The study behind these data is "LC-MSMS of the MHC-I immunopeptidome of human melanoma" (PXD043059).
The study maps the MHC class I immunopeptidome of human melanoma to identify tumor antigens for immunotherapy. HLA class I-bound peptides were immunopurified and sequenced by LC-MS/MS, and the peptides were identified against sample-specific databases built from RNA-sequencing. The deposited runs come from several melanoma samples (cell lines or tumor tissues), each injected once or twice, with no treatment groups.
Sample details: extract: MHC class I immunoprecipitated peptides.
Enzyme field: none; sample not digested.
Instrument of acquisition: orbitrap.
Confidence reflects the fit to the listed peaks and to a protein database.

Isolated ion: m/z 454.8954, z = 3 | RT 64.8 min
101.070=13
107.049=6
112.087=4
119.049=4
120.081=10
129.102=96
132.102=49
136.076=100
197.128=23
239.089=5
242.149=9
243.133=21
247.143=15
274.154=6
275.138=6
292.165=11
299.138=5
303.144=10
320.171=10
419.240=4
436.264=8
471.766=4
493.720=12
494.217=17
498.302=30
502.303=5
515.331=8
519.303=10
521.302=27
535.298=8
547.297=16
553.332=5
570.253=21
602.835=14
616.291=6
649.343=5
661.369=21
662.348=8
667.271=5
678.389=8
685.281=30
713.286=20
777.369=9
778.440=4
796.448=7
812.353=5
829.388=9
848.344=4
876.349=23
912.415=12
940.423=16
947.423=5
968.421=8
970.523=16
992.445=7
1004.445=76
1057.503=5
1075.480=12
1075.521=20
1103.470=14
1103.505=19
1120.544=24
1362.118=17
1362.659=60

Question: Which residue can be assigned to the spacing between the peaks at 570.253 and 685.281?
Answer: The gap amounts to 115.028; the matching residue is aspartate (D) at residue mass 115.027.

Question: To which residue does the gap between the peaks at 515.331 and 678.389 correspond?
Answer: The interval measures 163.058 and matches tyrosine (Y), residue mass 163.063.

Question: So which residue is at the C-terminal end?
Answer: L/I = leucine or isoleucine.

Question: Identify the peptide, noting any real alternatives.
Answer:
- KYYDDYRVQL | 99%

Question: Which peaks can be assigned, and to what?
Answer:
m/z 101.070: imm. Q
m/z 112.087: imm. R-NH3
m/z 132.102: y1+
m/z 136.076: imm. Y
m/z 242.149: y2-H2O+
m/z 243.133: y2-NH3+
m/z 274.154: b2-H2O+
m/z 275.138: b2-NH3+
m/z 292.165: b2+
m/z 320.171: int. YR
m/z 419.240: int. YRV
m/z 493.720: b7-H2O++
m/z 494.217: b7-NH3++
m/z 498.302: y4-NH3+
m/z 515.331: y4+
m/z 547.297: int. YRVQ
m/z 570.253: b4+
m/z 616.291: b9++
m/z 661.369: y5-NH3+
m/z 667.271: b5-H2O+
m/z 678.389: y5+
m/z 685.281: b5+
m/z 848.344: b6+
m/z 1004.445: b7+
m/z 1075.521: a8+
m/z 1103.505: b8+
m/z 1362.659: p+

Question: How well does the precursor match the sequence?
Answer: The deviation from the calculated m/z of 454.8945 is +2.1 ppm.

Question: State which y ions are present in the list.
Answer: y1, y4 and y5.

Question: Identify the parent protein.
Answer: Centrosomal protein of 95 kDa (CEP95, Q96GE4), residues 668 to 677.

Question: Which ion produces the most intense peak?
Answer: m/z 136.076, ion imm. Y, the immonium ion of tyrosine.